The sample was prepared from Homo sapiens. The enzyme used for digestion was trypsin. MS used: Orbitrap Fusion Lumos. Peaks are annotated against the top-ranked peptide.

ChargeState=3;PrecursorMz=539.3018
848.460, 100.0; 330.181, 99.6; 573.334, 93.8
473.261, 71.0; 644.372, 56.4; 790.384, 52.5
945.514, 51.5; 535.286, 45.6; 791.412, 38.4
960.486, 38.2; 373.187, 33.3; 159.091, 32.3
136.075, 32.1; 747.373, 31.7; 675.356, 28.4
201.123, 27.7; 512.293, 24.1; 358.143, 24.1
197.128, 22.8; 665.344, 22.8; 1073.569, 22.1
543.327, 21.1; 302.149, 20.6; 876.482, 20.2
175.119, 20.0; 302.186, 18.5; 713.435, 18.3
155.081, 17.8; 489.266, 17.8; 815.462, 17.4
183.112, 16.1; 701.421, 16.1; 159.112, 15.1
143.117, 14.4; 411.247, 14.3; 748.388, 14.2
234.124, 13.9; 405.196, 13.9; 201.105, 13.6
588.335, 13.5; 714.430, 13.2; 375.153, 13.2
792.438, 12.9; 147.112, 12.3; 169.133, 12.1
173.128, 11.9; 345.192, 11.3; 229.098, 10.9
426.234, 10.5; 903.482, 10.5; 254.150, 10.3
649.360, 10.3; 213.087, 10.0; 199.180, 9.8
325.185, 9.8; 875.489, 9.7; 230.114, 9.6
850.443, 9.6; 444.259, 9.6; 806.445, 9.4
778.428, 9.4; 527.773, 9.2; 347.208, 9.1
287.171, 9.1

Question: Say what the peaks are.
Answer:
m/z 136.08: imm(Y)
m/z 175.12: y1
m/z 183.11: b2-NH3
m/z 330.18: b3-NH3
m/z 347.21: b3
m/z 411.25: y3
m/z 444.26: b4
m/z 512.29: y4
m/z 543.33: b5
m/z 675.36: y5
m/z 713.44: b7
m/z 790.38: y6
m/z 960.49: y8
m/z 1073.57: y9

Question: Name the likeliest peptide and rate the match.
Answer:
1. KAFPVLGIDYTHVR: high, 99%

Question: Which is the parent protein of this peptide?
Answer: Sodium/hydrogen exchanger 1 (SLC9A1, P19634), residues 87 to 100.